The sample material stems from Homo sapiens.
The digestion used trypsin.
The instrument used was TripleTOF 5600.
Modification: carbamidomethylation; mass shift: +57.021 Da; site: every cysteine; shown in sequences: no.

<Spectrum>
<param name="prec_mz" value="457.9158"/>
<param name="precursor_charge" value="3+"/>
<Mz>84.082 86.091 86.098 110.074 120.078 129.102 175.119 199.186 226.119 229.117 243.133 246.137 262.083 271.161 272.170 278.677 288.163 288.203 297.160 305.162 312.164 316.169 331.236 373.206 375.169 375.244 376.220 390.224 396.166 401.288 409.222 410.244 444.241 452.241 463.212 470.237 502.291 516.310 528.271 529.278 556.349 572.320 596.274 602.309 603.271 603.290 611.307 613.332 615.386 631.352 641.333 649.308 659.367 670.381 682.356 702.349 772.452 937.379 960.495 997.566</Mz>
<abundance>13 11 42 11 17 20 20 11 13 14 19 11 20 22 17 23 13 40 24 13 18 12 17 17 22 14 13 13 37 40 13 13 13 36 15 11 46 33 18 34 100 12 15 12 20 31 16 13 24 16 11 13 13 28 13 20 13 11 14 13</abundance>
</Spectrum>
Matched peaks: 84.082 = K-NH3 immonium; 86.098 = L/I immonium; 129.102 = y1-H2O; 262.083 = b2; 278.677 = y5 2+; 331.236 = y3; 375.169 = b3; 452.241 = prec-NH3 3+; 470.237 = b4-H2O; 556.349 = y5; 603.290 = b5; 670.381 = y6; 702.349 = b6; 997.566 = y9
Proposed peptides:
1. TCILDVNPQALK	0.98
Error: +2.0 ppm | Bond coverage: 6 of 11 | Protein's organism: Homo sapiens | Neutral mass: 1370.726 Da | Stretches of unproven order: T1-C2, L4-D5, P8-Q9, A10-K12